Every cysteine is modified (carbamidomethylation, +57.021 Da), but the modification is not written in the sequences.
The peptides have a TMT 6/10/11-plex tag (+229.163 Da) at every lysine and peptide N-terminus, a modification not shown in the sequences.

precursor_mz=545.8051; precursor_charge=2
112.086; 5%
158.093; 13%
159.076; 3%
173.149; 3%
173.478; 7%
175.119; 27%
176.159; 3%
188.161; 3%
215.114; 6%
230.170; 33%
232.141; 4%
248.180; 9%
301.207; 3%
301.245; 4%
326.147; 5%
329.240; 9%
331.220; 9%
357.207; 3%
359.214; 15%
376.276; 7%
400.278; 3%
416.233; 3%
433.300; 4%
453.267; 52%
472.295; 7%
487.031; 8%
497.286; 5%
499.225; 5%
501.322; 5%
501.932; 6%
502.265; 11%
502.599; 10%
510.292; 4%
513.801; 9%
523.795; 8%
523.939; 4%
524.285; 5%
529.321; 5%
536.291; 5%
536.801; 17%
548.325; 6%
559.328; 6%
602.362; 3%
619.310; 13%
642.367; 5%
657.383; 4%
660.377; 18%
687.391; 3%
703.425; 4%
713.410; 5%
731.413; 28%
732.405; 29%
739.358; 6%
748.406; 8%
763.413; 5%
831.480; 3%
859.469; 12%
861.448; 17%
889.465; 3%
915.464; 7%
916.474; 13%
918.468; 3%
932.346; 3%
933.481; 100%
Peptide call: EISTAQGR
Confidence: confident
Modifications: only the fixed ones; Elemental formula: C42[13C]4H80N13[15N]O16; Theoretical neutral mass: 1089.5981 Da; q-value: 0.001; Species: Chlamydomonas reinhardtii; Residues whose order the peaks leave open: none
Peaks accounted for: tag ion = 230.170; y7 = 732.405; b5 = 731.413; y1 = 175.119; b4 = 660.377; prec-H2O++ = 536.801; b1 = 359.214; y1-NH3 = 158.093; y6 = 619.310; b6 = 859.469; a1 = 331.220; b2 = 472.295; y2-NH3 = 215.114; b3 = 559.328; b4-H2O = 642.367; immonium R-NH3 = 112.086; b5-H2O = 713.410; y2 = 232.141; a6 = 831.480

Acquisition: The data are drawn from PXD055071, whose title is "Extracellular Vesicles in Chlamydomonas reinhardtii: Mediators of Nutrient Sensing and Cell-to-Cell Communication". Source species: Chlamydomonas reinhardtii. The enzyme used for digestion was trypsin. Acquisition details: instrument Orbitrap Fusion, fragmentation HCD.